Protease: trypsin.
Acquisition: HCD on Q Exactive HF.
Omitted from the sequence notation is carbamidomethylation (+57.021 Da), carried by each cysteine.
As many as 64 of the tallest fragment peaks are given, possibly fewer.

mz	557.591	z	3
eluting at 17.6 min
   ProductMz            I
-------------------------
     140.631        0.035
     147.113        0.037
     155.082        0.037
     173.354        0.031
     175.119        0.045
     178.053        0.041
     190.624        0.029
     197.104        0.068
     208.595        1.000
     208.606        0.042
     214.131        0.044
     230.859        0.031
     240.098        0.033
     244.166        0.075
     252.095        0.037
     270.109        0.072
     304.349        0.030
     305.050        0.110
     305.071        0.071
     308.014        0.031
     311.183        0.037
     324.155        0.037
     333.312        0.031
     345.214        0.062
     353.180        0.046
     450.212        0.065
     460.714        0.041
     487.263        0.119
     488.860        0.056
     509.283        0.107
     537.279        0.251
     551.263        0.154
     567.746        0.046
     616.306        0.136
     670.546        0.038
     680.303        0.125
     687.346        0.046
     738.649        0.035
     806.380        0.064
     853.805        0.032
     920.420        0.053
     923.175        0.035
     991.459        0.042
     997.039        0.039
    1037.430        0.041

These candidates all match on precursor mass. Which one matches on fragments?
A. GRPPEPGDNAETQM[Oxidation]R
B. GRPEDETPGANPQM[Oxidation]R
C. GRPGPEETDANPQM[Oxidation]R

A, namely GRPPEPGDNAETQM[Oxidation]R. Ion matches (b and y): 13 for A, 4 for B and 4 for C.

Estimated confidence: very high
Peak annotations: 175.119: y1, 197.104: b2-NH3, 214.131: b2, 270.109: int(PGD), 311.183: b3, 324.155: int(PPE), 450.212: y3, 460.714: b9^2, 487.263: y4-CH4SO, 509.283: a5, 537.279: b5, 551.263: y4, 567.746: y10^2, 616.306: y5-CH4SO, 680.303: y5, 687.346: y6-CH4SO, 806.380: b8, 920.420: b9, 991.459: b10, 1037.430: y9